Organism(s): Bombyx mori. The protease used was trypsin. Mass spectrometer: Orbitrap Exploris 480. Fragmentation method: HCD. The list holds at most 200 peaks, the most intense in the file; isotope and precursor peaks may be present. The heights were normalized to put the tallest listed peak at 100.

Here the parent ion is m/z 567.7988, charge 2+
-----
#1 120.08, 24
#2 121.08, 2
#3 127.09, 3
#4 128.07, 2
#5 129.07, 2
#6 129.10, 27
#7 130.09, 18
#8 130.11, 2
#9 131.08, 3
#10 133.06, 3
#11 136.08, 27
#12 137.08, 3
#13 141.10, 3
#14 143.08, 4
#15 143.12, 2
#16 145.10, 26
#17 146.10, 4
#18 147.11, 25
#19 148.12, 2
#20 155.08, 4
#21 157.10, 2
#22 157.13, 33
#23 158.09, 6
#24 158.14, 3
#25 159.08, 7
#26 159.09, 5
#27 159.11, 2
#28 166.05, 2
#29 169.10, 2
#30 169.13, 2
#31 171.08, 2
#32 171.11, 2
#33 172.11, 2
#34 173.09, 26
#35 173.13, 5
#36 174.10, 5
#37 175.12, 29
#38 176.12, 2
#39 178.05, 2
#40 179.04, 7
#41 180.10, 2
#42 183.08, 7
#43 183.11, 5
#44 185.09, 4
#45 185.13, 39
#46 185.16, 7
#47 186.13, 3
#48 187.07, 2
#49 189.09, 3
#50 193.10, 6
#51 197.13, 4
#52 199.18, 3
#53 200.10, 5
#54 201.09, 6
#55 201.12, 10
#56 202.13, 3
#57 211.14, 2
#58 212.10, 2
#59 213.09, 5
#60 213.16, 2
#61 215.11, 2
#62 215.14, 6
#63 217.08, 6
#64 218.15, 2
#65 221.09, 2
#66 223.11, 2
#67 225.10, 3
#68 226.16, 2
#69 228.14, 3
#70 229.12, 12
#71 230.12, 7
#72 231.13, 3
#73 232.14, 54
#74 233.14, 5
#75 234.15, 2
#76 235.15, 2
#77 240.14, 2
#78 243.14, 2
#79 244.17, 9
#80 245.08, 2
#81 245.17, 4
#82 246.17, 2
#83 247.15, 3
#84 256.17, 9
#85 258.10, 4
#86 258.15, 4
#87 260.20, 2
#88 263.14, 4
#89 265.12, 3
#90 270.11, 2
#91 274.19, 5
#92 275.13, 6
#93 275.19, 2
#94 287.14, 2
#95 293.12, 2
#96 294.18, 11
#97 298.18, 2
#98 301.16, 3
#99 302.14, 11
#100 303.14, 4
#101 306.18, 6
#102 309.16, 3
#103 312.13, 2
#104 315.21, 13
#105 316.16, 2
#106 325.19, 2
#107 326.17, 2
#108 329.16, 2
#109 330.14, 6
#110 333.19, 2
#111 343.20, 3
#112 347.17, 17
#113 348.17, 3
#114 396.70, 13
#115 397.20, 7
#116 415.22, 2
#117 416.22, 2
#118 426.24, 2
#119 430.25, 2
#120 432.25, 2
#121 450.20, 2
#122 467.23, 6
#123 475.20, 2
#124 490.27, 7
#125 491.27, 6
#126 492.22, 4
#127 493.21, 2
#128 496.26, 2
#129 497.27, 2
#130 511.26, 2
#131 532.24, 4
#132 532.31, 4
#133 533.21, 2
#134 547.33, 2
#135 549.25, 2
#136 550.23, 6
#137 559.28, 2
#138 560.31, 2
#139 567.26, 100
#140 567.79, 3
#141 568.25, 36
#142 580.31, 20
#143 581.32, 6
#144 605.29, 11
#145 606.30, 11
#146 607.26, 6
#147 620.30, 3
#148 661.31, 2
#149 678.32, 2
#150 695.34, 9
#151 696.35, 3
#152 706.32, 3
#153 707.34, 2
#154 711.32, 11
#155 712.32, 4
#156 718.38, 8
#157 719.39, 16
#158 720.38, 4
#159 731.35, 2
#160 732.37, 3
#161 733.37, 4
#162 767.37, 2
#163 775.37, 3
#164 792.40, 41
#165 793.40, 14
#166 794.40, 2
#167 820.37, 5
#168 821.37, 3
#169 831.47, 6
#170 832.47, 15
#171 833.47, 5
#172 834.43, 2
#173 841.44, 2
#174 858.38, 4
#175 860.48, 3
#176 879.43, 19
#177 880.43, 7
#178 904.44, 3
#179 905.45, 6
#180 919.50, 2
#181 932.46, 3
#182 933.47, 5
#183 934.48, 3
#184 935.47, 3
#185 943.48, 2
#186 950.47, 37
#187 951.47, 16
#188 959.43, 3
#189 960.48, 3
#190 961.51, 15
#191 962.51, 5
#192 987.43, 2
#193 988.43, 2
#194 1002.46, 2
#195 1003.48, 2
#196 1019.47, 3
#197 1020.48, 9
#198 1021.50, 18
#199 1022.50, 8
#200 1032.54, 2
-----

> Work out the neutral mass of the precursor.
1133.583 Da [(m/z − 1.00728) × 2].

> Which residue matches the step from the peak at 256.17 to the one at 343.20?
Taking the difference yields 87.03, in agreement with serine (S), residue mass 87.03.

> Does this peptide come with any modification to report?
The answer is no.

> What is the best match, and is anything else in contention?
LAASPDIYER (prob. 0.99)

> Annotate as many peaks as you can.
136.08 → Y immonium
137.08 → Y immonium 13C
157.13 → a2+
158.09 → y1-NH3+
158.14 → a2+ 13C
175.12 → y1+
176.12 → y1+ 13C
185.13 → b2+
186.13 → b2+ 13C
256.17 → b3+
287.14 → y2-NH3+
315.21 → a4+
325.19 → b4-H2O+
326.17 → int(PDI)
343.20 → b4+
396.70 → y6++
397.20 → y6++ 13C
450.20 → y3-NH3+
467.23 → y3+
559.28 → prec-NH3++
580.31 → y4+
581.32 → y4+ 13C
678.32 → y5-NH3+
695.34 → y5+
696.35 → y5+ 13C
775.37 → y6-NH3+
792.40 → y6+
793.40 → y6+ 13C
794.40 → y6+ 13C2
879.43 → y7+
880.43 → y7+ 13C
932.46 → y8-H2O+
950.47 → y8+
951.47 → y8+ 13C
960.48 → b9+
1021.50 → y9+
1022.50 → y9+ 13C